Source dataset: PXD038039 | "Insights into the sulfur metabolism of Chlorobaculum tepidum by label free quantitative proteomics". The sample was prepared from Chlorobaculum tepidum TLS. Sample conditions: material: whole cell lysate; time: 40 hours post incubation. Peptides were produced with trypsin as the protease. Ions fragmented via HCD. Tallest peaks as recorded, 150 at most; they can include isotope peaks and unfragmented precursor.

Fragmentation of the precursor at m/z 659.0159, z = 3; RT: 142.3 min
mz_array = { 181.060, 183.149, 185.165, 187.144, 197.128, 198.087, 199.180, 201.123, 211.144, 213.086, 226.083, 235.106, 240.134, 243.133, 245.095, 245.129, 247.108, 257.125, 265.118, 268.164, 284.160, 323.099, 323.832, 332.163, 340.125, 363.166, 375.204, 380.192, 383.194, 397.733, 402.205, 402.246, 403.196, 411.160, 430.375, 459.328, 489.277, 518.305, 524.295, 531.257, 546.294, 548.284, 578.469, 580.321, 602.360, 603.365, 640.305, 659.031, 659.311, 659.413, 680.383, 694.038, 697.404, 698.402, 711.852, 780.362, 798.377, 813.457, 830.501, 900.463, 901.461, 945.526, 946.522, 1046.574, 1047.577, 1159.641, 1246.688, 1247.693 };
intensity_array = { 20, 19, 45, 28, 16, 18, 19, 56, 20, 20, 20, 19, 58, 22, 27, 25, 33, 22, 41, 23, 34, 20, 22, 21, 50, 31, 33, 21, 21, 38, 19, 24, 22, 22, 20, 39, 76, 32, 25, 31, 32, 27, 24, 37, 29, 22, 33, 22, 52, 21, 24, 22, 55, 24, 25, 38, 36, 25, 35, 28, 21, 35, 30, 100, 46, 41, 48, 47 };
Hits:
1. QNNASTISITDELEKLAK, probable, 90%
Bond coverage: 7 of 17 | Measured neutral mass: 1974.026 Da | Order not fixed by the main ion series: Q1-T6, E12-E14, K15-K18
Assignments:
201.123: y2-NH3
226.083: b2-NH3
340.125: b3-NH3
411.160: b4-NH3
459.328: y4
580.321: y10++
680.383: y12++
798.377: b8-H2O
813.457: y7-NH3
830.501: y7
945.526: y8
946.522: y8 iso1
1046.574: y9
1047.577: y9 iso1
1159.641: y10
1246.688: y11
1247.693: y11 iso1
Likely also present: VTHLFVPM(+15.99)ASGAM(+15.99)ISGIGR (3+), giving y4 402.246, y5 489.277, y6 602.360, b6 697.404